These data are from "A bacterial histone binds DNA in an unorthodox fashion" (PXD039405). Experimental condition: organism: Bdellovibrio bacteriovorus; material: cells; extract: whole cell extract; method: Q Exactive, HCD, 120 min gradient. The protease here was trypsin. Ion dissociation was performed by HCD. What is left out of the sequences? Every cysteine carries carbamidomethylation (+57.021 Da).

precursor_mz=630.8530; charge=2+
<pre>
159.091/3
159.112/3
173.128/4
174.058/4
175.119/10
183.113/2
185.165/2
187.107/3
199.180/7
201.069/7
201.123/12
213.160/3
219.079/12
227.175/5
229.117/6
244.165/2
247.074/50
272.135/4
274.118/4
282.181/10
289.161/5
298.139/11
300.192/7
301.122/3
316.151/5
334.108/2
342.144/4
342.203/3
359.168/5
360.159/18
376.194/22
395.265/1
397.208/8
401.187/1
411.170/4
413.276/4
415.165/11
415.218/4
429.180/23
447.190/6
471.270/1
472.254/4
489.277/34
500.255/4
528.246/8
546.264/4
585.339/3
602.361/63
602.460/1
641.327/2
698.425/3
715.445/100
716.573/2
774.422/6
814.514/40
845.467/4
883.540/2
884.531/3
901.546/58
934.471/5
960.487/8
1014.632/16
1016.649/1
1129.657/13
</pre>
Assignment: MDLSVIILSNR (very high)
Mods: none
Chemical formula: C54H97N15O17S
Calculated mass: 1259.6908 Da
Bonds covered: 10 of 10
Source protein: D-alanyl-D-alanine carboxypeptidase (B9G79_09330, A0A1Z3N8L2)
Position in protein: 313-323
Neutral mass: 1259.691 Da
Residues whose order the peaks leave open: none
Fragment ions: 715.45 is y6 | 602.36 is y5 | 901.55 is y8 | 247.07 is b2 | 814.51 is y7 | 489.28 is y4 | 429.18 is b4-H2O | 376.19 is y3 | 360.16 is b3 | 1014.63 is y9 | 1129.66 is y10 | 201.12 is int LS | 219.08 is a2 | 298.14 is int DLS-H2O | 175.12 is y1 | 282.18 is int LSV-H2O | 528.25 is b5-H2O | 300.19 is int LSV | 199.18 is int II-CO | 447.19 is b4 | 229.12 is int DL | 359.17 is y3-NH3 | 227.18 is int II | 289.16 is y2 | 316.15 is int DLS | 272.14 is y2-NH3 | 413.28 is int LSVI | 415.22 is int DLSV | 173.13 is int LS-CO | 342.14 is b3-H2O | 546.26 is b5 | 472.25 is y4-NH3 | 187.11 is int SV | 698.43 is y6-NH3 | 585.34 is y5-NH3 | 213.16 is int VI | 159.11 is int SV-CO | 183.11 is int LS-H2O | 185.17 is int VI-CO | 641.33 is b6-H2O | 883.54 is y8-H2O | 471.27 is y4-H2O